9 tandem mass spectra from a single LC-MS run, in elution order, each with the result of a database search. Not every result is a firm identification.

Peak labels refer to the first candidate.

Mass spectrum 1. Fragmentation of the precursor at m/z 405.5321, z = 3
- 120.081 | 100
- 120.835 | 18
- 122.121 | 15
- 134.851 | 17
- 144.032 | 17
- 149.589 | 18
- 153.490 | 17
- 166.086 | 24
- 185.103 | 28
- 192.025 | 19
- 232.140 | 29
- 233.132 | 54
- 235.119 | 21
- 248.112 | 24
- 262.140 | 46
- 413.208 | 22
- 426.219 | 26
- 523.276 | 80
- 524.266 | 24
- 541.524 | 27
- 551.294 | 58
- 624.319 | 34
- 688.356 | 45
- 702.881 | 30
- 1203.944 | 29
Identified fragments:
232.14 y_2 +GR
551.29 y_5 +GVY
688.36 y_6 +H
413.21 y_7^2 +H
120.08 Imm-F
Proposed sequence: FNQHHGVYGR (prob. 90%)
Cleavages seen: 4 of 9

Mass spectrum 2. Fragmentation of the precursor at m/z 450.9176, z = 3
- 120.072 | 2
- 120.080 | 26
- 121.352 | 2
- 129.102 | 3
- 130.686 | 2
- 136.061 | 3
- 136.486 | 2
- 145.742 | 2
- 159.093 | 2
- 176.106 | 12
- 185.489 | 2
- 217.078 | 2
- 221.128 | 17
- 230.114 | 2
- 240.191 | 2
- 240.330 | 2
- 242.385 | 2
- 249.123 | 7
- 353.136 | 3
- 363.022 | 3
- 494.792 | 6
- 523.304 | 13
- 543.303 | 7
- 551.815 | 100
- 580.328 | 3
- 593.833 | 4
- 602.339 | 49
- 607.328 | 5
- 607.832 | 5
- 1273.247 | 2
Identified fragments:
494.79 y_9^2
523.30 y_10^2 +G
551.82 y_11^2 +G
602.34 y_12^2 +T
249.12 b_2 +FT
543.30 y_11-NH3^2
221.13 a_2
120.08 Imm-F
Proposed sequence: FTGGGIVHGPRPR (prob. 90%)
Cleavages seen: 4 of 12

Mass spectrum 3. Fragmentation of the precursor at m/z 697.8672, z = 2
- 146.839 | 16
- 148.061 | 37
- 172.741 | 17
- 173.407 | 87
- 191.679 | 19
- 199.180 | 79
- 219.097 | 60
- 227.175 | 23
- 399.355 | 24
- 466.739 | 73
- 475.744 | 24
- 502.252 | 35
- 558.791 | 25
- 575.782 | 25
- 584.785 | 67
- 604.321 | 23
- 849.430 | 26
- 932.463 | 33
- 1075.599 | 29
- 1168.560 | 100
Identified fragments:
148.06 y_1 +E
219.10 y_2 +A
1168.56 y_12
584.79 y_12^2
227.18 b_2 +IL
1075.60 b_11
575.78 y_12-H2O^2
199.18 a_2
604.32 internal PGAHQL
Proposed sequence: ILPGAHQLSTGTAE (prob. 90%)
Cleavages seen: 4 of 13

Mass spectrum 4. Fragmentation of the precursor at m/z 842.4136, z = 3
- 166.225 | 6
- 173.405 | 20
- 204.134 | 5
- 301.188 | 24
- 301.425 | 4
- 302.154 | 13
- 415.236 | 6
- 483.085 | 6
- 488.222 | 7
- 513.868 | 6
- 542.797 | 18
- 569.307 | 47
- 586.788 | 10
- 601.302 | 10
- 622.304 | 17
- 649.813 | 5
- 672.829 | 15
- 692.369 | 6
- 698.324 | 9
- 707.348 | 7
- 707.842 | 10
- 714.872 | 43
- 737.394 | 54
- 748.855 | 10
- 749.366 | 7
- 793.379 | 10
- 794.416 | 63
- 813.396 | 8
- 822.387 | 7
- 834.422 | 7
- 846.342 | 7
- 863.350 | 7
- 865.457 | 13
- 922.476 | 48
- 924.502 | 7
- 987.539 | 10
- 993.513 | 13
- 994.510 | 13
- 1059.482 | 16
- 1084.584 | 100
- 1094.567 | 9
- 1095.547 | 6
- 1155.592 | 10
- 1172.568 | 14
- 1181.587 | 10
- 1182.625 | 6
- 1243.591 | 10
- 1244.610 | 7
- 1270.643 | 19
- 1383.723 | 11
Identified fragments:
204.13 y_2 +GK
301.19 y_3 +P
415.24 y_4 +N
569.31 y_6 +PG
737.39 y_8 +PA
794.42 y_9 +G
865.46 y_10 +A
922.48 y_11 +G
993.51 y_12 +A
1094.57 y_13 +T
1181.59 y_14 +S
863.35 b_8
1059.48 b_10 +PV
1172.57 b_11 +L
1243.59 b_12 +A
1095.55 y_24-H2O^2
846.34 b_8-NH3
994.51 y_12+i
Proposed sequence: TTN[+0.9840]GTNWSPVLATSTAGAGPAPGNPGK (prob. 70%); or TTNGTN[+0.9840]WSPVLATSTAGAGPAPGNPGK (prob. 20%)

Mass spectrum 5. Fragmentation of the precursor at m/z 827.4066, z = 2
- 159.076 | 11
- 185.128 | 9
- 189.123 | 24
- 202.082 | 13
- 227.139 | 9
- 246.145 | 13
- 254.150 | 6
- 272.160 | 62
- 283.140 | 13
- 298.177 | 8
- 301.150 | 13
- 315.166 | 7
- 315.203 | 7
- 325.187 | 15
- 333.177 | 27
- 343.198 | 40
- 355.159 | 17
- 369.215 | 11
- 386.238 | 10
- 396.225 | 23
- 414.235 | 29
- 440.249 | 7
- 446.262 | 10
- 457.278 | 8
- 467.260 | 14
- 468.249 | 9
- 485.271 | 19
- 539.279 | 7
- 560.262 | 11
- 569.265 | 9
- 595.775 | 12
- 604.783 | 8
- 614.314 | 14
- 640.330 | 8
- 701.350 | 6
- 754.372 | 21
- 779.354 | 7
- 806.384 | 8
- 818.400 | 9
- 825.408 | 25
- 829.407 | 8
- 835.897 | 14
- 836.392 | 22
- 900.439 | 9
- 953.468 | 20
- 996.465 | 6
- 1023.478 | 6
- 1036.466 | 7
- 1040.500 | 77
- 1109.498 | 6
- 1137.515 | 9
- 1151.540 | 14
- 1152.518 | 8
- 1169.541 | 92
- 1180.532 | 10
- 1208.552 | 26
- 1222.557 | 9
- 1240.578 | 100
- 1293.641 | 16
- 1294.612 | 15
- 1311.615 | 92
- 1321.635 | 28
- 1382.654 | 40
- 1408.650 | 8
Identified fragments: nothing assigned
Proposed sequence: no confident match

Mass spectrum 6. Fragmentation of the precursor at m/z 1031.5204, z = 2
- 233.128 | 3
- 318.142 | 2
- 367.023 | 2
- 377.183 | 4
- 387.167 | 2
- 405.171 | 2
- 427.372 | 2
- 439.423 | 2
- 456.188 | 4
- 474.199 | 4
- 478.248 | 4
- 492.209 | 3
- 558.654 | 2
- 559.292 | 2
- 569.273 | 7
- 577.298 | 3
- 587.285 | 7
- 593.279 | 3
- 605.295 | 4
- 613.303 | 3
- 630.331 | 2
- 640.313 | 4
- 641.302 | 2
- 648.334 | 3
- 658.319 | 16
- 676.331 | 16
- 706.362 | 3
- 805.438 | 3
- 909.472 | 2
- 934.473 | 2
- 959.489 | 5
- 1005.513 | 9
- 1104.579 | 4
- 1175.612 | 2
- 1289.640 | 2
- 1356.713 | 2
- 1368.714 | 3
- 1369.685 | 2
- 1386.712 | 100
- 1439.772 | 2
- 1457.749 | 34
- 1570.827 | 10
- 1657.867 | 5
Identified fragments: nothing assigned
Proposed sequence: unidentified

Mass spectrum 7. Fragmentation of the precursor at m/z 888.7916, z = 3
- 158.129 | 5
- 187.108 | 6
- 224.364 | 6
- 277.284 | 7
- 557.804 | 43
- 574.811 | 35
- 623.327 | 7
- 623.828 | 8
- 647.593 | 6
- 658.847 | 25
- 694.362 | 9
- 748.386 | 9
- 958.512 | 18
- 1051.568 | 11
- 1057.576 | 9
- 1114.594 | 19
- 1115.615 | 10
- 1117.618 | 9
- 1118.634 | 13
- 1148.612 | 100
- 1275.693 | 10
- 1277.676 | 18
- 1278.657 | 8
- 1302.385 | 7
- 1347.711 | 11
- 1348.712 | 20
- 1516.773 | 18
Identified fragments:
1051.57 y_10
1148.61 y_11 +P
574.81 y_11^2
1277.68 y_12 +E
1348.71 y_13 +A
748.39 b_8
958.51 b_10 +PI
1057.58 b_11 +V
1114.59 b_12 +G
557.80 b_12^2
623.33 b_13^2 +M
658.85 b_14^2 +A
694.36 b_15^2 +A
1516.77 b_16 +E
623.83 b_13^2+i
Proposed sequence: SGAHPLNAPIVGMAAEPGGTGYWLVAK (prob. 90%)
Cleavages seen: 9 of 26

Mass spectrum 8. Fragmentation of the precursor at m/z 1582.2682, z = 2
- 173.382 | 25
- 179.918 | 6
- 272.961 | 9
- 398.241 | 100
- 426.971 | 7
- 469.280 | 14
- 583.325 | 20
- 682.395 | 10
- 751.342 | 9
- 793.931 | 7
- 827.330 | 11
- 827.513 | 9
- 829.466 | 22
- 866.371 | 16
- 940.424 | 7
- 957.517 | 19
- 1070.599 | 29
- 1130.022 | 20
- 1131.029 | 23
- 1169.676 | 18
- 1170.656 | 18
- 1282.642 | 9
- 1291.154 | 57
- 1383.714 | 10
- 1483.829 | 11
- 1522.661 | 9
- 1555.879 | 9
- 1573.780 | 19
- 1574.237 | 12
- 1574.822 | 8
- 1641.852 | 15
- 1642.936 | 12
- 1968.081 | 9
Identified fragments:
398.24 y_4
469.28 y_5 +A
583.33 y_6 +N
682.40 y_7 +V
829.47 y_8 +F
957.52 y_9 +Q
1070.60 y_10 +I
1169.68 y_11 +V
1483.83 y_14 +TNV
1291.15 y_26^2
1383.71 y_28^2 +GQ
751.34 b_7
866.37 b_8 +N[+0.9840]
1522.66 b_15
1282.64 y_26-NH3^2
1573.78 parent-NH3^2
Proposed sequence: FYSGQPAN[+0.9840]GN[+0.9840]GGEQLSATNVVIQFVNAPPGK (prob. 70%); or FYSGQPAN[+0.9840]GNGGEQ[+0.9840]LSATNVVIQFVNAPPGK (prob. 15%); or other (prob. 15%)

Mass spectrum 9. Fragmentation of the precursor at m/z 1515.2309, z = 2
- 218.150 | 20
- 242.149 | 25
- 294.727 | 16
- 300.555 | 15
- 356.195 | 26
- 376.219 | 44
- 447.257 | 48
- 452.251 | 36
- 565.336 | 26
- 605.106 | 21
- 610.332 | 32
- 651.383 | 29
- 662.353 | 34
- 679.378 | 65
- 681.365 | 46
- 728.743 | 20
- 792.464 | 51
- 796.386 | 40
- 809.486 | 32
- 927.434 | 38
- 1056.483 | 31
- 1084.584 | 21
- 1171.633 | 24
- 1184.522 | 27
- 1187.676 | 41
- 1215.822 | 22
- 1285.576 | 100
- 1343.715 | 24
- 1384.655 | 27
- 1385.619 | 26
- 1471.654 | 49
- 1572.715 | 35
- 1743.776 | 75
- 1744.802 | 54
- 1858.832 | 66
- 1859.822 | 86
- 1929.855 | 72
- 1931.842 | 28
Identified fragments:
218.15 y_2 +AK
376.22 y_4 +SA
447.26 y_5 +A
681.37 y_7 +AY
796.39 y_8 +D
927.43 y_9 +M
1056.48 y_10 +E
1184.52 y_11 +Q
1285.58 y_12 +T
1384.66 y_13 +V
1471.65 y_14 +S
1572.72 y_15 +T
1743.78 y_17 +GN
1858.83 y_18 +N[+0.9840]
1929.86 y_19 +A
242.15 b_3 +GLA
809.49 b_8
1171.63 b_11 +QYA
1343.72 b_13 +N[+0.9840]G
452.25 b_5-NH3
565.34 b_6-NH3
679.38 b_7-NH3
792.46 b_8-NH3
356.20 internal NLQ
1859.82 y_18+i
Proposed sequence: GLALNLNLQYAN[+0.9840]GNTSVTQEMDAYASAAK (prob. 90%); or GLALNLNLQYANGN[+0.9840]TSVTQEMDAYASAAK (prob. 10%)
Cleavages seen: 18 of 28

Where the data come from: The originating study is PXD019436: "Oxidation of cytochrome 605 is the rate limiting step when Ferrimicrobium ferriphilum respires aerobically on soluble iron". The sample originates from Ferrimicrobium acidiphilum DSM 19497. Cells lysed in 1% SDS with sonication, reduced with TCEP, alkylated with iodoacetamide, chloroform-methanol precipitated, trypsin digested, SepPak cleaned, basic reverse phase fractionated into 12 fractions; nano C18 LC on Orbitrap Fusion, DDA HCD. Experimental condition: strain: DSM 19497; material: cells. Proteolysis: trypsin. Spectra from Orbitrap Fusion, fragmentation method HCD.